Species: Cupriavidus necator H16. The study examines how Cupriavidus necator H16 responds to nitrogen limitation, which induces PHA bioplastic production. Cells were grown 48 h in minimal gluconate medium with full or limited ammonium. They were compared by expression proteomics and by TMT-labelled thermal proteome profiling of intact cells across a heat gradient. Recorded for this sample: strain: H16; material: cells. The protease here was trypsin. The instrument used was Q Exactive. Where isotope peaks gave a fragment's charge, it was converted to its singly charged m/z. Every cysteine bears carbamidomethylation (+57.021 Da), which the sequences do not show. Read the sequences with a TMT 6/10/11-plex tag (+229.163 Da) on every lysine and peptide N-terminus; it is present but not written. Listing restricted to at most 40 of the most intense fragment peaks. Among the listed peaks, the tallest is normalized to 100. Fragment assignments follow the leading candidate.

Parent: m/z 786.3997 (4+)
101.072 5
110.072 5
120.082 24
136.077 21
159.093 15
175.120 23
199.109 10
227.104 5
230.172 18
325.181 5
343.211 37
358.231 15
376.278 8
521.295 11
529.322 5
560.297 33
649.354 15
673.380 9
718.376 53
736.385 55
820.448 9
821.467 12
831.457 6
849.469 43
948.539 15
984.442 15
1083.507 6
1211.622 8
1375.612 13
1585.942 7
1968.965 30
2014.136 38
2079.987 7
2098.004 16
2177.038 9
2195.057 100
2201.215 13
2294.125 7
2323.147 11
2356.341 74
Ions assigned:
y1 +R: 175.120
y5: 560.297
y6 +L: 673.380
y7 +F: 820.448
y10 +VYE: 1211.622
y17: 1968.965
y18 +E: 2098.004
y19 +P: 2195.057
y20 +V: 2294.125
b1 +Q: 358.231
b2 +Y: 521.295
b3 +Q: 649.354
b4 +S: 736.385
b5 +L: 849.469
b6 +V: 948.539
b18: 2323.147
y18-18: 2079.987
b4-18: 718.376
b5-18: 831.457
internal PE-28: 199.109
internal PE: 227.104
imm. Q: 101.072
imm. F: 120.082
imm. Y: 136.077
imm. W: 159.093
tag ion: 230.172
Best match: QYQSLVPEGSINRDDVYEFLGAWAR (99%)
Modifications: only the fixed ones
Mass error: -0.8 ppm
Backbone bonds with an ion: 13 of 24
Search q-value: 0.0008
Source protein: DUF2950 domain-containing protein (H16_B2075, Q0JZG7)
Location: 68-92
Taxon: Cupriavidus necator